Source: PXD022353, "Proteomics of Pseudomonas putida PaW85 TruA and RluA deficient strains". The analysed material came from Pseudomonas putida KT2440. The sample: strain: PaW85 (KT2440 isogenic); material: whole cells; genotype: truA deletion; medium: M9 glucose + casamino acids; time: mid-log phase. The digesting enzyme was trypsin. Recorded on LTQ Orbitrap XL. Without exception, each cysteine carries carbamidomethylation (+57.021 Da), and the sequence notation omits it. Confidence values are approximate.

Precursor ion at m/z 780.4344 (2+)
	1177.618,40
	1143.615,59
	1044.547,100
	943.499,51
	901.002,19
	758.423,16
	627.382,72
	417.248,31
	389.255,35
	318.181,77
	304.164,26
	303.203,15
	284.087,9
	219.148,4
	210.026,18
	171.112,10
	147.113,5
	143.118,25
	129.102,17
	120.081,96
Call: LGFVVTGQMPQVGVK, probability 0.99
Modified residues: none; Elemental formula: C71H118N18O19S; Theoretical neutral mass: 1558.8541 Da; Error: +0.1 ppm; Matched intensity: 88%; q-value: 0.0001; Organism: Pseudomonas putida
Peaks accounted for: 120.081 F immonium; 129.102 y1-H2O; 143.118 a2; 147.113 y1; 171.112 b2; 303.203 y3; 304.164 internal GFV; 318.181 b3; 389.255 a4; 417.248 b4; 627.382 y6; 758.423 y7; 943.499 y9; 1044.547 y10; 1143.615 y11